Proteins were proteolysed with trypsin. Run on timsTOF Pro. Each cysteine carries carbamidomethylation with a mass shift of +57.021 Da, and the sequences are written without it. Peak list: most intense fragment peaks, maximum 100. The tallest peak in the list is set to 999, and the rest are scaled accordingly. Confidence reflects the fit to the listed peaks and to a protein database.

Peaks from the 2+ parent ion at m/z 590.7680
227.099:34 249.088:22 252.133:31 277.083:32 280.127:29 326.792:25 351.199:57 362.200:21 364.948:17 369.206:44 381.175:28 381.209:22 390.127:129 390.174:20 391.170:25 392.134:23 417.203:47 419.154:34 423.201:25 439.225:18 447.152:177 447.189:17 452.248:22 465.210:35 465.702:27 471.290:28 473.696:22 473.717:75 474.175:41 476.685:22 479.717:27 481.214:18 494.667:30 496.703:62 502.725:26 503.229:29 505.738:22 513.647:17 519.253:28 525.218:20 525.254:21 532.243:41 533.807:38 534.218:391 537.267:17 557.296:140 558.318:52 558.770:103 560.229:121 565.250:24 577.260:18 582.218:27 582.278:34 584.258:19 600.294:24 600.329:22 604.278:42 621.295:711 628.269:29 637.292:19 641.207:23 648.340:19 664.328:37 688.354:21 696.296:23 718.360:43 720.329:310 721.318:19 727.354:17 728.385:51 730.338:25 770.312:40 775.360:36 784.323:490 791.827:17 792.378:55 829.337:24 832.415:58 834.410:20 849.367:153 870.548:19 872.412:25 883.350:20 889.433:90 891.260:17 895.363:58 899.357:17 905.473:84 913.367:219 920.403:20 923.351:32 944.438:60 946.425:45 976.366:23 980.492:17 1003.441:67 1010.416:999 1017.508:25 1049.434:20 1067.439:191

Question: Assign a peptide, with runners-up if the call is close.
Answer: IGPEM(+31.99)PTM(+15.99)TR (90%)

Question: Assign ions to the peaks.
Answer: 227.099 is internal-PE, 249.088 is internal-TM(+15.99), 390.127 is internal-PEM(+31.99), 423.201 is y3, 447.152 is internal-GPEM(+31.99), 496.703 is y8-H2O++, 525.218 is y9-H2O++, 534.218 is y9++, 557.296 is y5-CH4SO, 560.229 is b5, 604.278 is y5-NH3, 621.295 is y5, 720.329 is y6-CH4SO, 784.323 is y6, 849.367 is y7-CH4SO, 895.363 is y7-H2O, 913.367 is y7, 1003.441 is y9-CH4SO, 1010.416 is y8, 1049.434 is y9-H2O, 1067.439 is y9

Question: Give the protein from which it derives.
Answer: Oviduct-specific glycoprotein (OVGP1, Q28042), residues 403 to 412; it is shared, with other genes numbering 1.

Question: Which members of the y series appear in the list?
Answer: y3, y5, y6, y7, y8 and y9.

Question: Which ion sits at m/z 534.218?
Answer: m/z 534.218 is identified as y9++, representing the last 9 residues (GPEMPTMTR), charge 2+.